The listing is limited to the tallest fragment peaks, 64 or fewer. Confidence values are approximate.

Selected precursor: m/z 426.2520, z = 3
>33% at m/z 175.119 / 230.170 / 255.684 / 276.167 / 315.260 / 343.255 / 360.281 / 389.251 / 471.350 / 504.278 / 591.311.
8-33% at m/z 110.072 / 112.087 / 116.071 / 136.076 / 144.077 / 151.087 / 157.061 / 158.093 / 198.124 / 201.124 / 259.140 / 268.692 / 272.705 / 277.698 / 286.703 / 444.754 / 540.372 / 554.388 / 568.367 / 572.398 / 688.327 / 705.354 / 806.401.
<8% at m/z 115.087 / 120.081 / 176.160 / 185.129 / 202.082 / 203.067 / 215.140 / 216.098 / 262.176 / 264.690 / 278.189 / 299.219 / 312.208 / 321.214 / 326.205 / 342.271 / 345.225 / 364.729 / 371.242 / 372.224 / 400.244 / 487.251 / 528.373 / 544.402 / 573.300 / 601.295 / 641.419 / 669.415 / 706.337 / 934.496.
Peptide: IK(+229.16)TNSDLTR
Chance of being right: 0.99
Modifications: a TMT 6/10/11-plex tag on K2
Calculated mass: 1275.7350 Da
Matched intensity: 61%
Bonds covered: 7 of 8
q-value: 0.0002
Observed mass: 1275.734 Da
Ion assignments:
* 175.119 = y1 +R
* 276.167 = y2 +T
* 389.251 = y3 +L
* 504.278 = y4 +D
* 591.311 = y5 +S
* 705.354 = y6 +N
* 806.401 = y7 +T
* 471.350 = b2 +IK(+229.16)
* 572.398 = b3 +T
* 286.703 = b3++
* 444.754 = b6++ +NSD
* 158.093 = y1-NH3
* 259.140 = y2-NH3
* 371.242 = y3-H2O
* 372.224 = y3-NH3
* 487.251 = y4-NH3
* 573.300 = y5-H2O
* 688.327 = y6-NH3
* 554.388 = b3-H2O
* 277.698 = b3-H2O++
* 278.189 = b3-NH3++
* 669.415 = b4-NH3
* 544.402 = a3
* 202.082 = internal-NS
* 203.067 = internal-SD
* 215.140 = internal-LT
* 216.098 = internal-TN
* 112.087 = imm. R-NH3
* 230.170 = whole tag

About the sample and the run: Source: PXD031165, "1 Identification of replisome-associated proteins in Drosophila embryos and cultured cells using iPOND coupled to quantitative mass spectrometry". Sample: Drosophila melanogaster. Recorded for this sample: extract: iPOND streptavidin pull-down of EdU-labelled nascent chromatin; multiplexed conditions: EdU pulse and thymidine chase replicates. The protease used was trypsin. Fragmented using HCD.